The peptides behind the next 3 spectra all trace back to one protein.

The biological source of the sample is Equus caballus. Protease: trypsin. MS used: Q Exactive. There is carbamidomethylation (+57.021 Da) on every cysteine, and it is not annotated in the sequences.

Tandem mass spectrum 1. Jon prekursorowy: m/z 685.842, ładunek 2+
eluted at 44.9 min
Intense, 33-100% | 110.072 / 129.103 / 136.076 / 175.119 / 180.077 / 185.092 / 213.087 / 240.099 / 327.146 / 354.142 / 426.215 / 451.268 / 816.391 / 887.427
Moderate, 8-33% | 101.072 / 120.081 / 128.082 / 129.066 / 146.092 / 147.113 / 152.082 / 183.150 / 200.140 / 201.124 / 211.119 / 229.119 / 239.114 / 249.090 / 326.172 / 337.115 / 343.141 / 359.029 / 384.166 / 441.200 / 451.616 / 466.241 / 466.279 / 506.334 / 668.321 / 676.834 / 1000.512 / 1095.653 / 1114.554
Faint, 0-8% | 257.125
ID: QQNLASYDYIR
Match confidence: near certain
Assigned peaks: y1 (175.119); y3 (451.268); y6 (816.391); y7 (887.427); y8 (1000.512); y9 (1114.554); b2 (257.125); b2-H2O (239.114); b2-NH3 (240.099); b3-NH3 (354.142); b4-H2O (466.241); a1 (101.072); p-H2O++ (676.834); imm. Y (136.076)

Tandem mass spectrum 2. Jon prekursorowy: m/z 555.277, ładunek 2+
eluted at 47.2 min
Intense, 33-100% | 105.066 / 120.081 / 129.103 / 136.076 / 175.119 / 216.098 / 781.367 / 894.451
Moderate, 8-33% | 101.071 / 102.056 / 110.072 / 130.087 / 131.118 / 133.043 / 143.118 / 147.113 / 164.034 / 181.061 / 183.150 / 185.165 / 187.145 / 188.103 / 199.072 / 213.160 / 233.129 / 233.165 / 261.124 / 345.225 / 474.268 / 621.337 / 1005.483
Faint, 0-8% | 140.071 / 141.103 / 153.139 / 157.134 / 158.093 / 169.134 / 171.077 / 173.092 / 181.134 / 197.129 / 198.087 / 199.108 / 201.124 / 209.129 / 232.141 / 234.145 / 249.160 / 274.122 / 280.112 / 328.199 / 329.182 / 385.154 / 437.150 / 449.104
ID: SQLCFEGLR
Match confidence: near certain
Assigned peaks: y1 (175.119); y3 (345.225); y4 (474.268); y5 (621.337); y6 (781.367); y7 (894.451); b2 (216.098); b3 (329.182); y1-NH3 (158.093); y3-NH3 (328.199); y8-NH3 (1005.483); b2-H2O (198.087); b2-NH3 (199.072); a2 (188.103); internal LC (274.122); internal CFE (437.150); imm. Q (101.071); imm. E (102.056); imm. F (120.081); imm. C(cam) (133.043)

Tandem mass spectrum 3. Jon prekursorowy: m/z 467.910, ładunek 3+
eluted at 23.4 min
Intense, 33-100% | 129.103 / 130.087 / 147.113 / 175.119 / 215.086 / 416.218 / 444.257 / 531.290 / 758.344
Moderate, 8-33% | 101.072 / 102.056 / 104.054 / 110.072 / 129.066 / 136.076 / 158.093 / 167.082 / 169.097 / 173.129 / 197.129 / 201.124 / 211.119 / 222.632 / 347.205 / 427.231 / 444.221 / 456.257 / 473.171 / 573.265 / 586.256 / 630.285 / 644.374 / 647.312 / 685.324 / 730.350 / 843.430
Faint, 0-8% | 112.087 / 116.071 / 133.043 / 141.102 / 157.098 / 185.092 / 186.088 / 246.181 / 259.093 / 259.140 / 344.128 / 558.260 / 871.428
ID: ARTDEGQLSPATR
Match confidence: near certain
Assigned peaks: y1 (175.119); y3 (347.205); y4 (444.257); y4++ (222.632); y5 (531.290); y6 (644.374); b4 (444.221); b5 (573.265); b6 (630.285); b7 (758.344); b8 (871.428); y1-NH3 (158.093); y2-NH3 (259.140); y4-NH3 (427.231); b2-NH3 (211.119); a7 (730.350); a8 (843.430); internal PA-CO (141.102); internal SP-CO (157.098); internal SP-H2O (167.082); internal PA (169.097); internal LS-CO (173.129); internal SP (185.092); internal GQ (186.088); internal LS (201.124); imm. Q (101.072); imm. E (102.056); imm. R-NH3 (112.087)

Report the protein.
Plectin (PLEC, A0A9L0RSR0).